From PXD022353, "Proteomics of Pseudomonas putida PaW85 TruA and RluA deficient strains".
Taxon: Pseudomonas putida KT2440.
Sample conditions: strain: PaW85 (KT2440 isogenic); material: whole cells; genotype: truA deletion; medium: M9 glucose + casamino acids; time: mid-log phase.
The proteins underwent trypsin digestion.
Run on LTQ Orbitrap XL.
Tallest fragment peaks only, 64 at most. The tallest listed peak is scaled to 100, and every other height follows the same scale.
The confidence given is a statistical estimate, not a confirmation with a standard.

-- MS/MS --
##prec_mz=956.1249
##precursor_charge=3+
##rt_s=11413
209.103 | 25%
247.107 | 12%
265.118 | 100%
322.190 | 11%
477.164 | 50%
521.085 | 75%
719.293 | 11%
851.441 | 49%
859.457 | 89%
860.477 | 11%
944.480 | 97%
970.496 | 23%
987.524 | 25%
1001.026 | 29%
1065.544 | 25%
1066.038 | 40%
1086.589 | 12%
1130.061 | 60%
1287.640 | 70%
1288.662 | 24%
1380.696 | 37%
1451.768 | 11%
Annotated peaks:
- y8, 859.457
- y9 +Q, 987.524
- y10 +V, 1086.589
- y16(2+), 851.441
- y17(2+) +W, 944.480
- y18(2+) +I, 1001.026
- y19(2+) +E, 1065.544
- y20(2+) +E, 1130.061
- y23(2+) +SDL, 1287.640
- y9-NH3, 970.496
- b4-H2O, 477.164
- b6-H2O, 719.293
- a2, 265.118
- y19(2+) M+1, 1066.038
Matches:
* EYSDLEEIWASEKAEVQGSAQIQQK, 90%
Theoretical neutral mass: 2865.3668 Da
Mass error: -4.9 ppm
Explained intensity: 77%
Cleavages seen: 9 of 24
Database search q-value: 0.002
Protein match: Chaperone protein ClpB (clpB, Q88Q71)
Position in protein: 454-478
Species: Pseudomonas putida
Measured neutral mass: 2865.353 Da
Stretches of unproven order: E1-Y2, S3-L5, A10-E15, G18-K25